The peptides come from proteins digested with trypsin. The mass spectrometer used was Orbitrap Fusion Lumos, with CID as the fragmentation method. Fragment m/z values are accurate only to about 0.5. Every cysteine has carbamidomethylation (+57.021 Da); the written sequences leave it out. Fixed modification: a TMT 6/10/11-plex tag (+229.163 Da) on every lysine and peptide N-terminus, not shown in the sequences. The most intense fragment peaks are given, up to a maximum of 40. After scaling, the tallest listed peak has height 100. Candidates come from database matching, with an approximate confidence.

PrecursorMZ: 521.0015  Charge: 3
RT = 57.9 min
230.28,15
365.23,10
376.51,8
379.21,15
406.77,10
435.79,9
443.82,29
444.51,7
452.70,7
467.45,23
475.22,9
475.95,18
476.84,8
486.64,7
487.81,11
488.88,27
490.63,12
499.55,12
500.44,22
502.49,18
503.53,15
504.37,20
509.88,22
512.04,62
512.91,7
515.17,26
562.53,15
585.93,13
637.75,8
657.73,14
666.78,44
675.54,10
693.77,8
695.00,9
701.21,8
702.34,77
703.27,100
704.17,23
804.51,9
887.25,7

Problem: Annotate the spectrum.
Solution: 376.51 [y1+ +K], 562.53 [y3+ +GE], 675.54 [y4+ +L], 804.51 [y5+ +E], 452.70 [y6++ +V], 487.81 [y7++ +A], 379.21 [b3++ +KAV], 500.44 [b5++ +EL], 515.17 [parent-H2O+++]

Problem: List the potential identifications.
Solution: KAVELGEK (almost certain, 99%)